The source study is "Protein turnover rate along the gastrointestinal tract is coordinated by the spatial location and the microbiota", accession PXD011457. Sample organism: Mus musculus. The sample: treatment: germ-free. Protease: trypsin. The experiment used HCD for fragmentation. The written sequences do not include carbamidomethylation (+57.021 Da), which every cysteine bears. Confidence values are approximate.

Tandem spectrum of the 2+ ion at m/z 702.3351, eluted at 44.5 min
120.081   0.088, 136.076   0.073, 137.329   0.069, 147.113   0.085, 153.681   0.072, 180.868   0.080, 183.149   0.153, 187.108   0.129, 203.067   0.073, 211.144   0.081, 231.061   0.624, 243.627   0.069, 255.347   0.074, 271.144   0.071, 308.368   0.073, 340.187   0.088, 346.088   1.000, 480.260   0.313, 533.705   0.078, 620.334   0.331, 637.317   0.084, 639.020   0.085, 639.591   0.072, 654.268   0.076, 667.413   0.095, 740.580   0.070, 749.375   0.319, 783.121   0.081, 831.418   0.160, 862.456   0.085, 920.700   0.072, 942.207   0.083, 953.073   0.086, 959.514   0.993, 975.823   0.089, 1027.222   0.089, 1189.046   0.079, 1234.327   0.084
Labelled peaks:
m/z 147.113: y_1 +K
m/z 620.334: y_4 +WRM
m/z 749.375: y_5 +E
m/z 862.456: y_6 +L
m/z 959.514: y_7 +P
m/z 480.260: y_7^2+
m/z 231.061: b_2 +DD
m/z 346.088: b_3 +D
m/z 203.067: a_2
m/z 183.149: internal-PL-28
m/z 211.144: internal-PL
m/z 340.187: internal-PLE
Plausible peptides:
1) DDDVPLEWRMK (prob. 99%)
Modified residues: none | Chemical formula: C61H94N16O20S | Calculated monoisotopic mass: 1402.6551 Da | Explained intensity: 66% | Backbone bonds with an ion: 7 of 10 | Observed mass: 1402.656 Da